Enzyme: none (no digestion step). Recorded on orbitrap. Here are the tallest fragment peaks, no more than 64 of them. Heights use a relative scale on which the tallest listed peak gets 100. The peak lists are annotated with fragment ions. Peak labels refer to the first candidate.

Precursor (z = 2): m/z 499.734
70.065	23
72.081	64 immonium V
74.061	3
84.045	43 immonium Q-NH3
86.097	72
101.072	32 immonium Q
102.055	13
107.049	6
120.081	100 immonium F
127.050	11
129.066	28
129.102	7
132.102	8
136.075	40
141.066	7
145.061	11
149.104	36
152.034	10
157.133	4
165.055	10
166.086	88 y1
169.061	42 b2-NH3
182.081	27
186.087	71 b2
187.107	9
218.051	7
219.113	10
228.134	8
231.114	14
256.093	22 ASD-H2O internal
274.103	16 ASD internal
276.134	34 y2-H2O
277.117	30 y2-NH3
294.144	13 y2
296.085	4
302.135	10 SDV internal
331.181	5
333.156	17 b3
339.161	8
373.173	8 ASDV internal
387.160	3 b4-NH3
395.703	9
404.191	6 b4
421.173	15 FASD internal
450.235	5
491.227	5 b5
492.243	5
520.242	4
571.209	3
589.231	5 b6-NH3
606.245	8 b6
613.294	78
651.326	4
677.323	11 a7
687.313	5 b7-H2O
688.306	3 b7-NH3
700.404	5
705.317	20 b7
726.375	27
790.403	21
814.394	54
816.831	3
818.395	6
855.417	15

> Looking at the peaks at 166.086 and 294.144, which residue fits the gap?
Gap: 128.058 | Match: glutamine (Q) | Residue mass: 128.059

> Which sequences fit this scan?
GQFASDVQF
Probability correct: 99%
Other candidates: nothing close

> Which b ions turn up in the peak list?
b2, b3, b4, b5, b6 and b7.

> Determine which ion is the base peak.
m/z 120.081 is labelled immonium F, which refers to the immonium ion of phenylalanine.

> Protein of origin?
Ras association domain-containing protein 7 (RASSF7, Q02833), residues 74 to 82.